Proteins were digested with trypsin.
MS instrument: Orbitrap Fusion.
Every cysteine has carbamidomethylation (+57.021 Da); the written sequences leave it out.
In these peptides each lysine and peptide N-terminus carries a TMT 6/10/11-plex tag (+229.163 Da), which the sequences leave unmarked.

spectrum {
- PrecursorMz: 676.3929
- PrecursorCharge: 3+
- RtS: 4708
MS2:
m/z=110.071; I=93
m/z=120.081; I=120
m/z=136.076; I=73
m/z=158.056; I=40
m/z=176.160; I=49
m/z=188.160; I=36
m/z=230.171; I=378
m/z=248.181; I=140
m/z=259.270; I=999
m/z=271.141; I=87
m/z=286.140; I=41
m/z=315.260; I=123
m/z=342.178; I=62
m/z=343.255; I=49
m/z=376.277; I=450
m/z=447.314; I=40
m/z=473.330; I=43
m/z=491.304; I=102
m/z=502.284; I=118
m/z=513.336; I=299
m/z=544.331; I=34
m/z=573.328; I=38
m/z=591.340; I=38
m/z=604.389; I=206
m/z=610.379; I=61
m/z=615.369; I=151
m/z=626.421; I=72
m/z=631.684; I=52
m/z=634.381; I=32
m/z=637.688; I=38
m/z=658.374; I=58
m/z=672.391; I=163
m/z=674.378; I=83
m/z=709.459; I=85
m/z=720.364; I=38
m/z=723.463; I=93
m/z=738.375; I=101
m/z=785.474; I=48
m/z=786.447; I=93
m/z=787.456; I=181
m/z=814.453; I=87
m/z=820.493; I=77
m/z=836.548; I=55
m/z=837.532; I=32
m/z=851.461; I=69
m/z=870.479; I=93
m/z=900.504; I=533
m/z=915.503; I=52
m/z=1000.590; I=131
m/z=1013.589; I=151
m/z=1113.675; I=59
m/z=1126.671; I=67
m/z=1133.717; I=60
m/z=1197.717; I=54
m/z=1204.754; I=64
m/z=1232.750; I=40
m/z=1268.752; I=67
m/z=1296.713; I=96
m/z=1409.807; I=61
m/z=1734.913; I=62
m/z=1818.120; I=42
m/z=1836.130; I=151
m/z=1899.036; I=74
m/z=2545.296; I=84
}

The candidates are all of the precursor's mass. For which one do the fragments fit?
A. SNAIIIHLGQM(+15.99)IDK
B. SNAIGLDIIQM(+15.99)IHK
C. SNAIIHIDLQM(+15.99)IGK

The answer is B.

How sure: 99%
Peak assignments: 110.071 is imm H; 230.171 is cleaved tag; 286.140 is internal GLD; 376.277 is y1; 502.284 is b3; 513.336 is y2; 615.369 is b4; 626.421 is y3; 672.391 is b5; 709.459 is y4-CH4SO; 785.474 is b6; 900.504 is b7; 1013.589 is b8; 1126.671 is b9